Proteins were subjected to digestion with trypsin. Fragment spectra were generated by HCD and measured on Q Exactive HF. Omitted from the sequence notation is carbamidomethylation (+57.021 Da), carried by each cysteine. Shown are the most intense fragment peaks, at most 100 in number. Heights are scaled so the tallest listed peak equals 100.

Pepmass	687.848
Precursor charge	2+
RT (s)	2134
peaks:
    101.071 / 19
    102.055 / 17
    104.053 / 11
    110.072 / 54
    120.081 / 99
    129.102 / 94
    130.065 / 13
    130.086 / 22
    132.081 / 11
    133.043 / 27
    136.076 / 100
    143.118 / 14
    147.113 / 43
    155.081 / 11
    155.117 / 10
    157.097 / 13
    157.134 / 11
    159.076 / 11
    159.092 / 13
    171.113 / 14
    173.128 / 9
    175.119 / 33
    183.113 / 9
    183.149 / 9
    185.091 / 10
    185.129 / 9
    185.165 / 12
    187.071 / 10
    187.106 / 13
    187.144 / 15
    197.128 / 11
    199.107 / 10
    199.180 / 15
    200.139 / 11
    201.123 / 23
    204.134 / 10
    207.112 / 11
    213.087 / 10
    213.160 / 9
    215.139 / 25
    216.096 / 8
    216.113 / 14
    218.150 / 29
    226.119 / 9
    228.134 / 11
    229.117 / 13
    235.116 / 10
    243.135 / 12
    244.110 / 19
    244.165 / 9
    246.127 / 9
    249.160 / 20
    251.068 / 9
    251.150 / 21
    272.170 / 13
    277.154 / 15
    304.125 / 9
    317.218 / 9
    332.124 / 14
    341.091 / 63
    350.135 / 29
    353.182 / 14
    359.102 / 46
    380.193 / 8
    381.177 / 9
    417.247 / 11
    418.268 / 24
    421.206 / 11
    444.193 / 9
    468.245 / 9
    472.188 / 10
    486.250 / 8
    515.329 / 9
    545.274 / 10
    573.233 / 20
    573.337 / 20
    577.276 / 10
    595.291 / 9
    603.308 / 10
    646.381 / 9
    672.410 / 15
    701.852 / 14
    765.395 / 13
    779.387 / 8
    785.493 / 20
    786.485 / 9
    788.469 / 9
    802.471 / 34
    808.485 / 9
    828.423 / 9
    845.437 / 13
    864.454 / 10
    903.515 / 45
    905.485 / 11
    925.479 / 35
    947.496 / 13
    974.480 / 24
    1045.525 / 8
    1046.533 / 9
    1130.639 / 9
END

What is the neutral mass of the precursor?
1373.681 Da, obtained as 2 × (m/z − 1.00728).

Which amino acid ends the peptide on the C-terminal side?
Lysine, written K.

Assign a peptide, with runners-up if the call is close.
[Gln->pyro-Glu]-QSCITGDLVTVAK (confidence 0.99)

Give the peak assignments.
m/z 147.113: y1
m/z 218.150: y2
m/z 317.218: y3
m/z 418.268: y4
m/z 802.471: y8
m/z 903.515: y9
m/z 359.102: b3
m/z 472.188: b4
m/z 573.233: b5
m/z 129.102: y1-H2O
m/z 130.086: y1-NH3
m/z 200.139: y2-H2O
m/z 201.123: y2-NH3
m/z 341.091: b3-H2O
m/z 444.193: a4
m/z 101.071: imm Q
m/z 133.043: imm C(cam)

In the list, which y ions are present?
y1, y2, y3, y4, y8 and y9.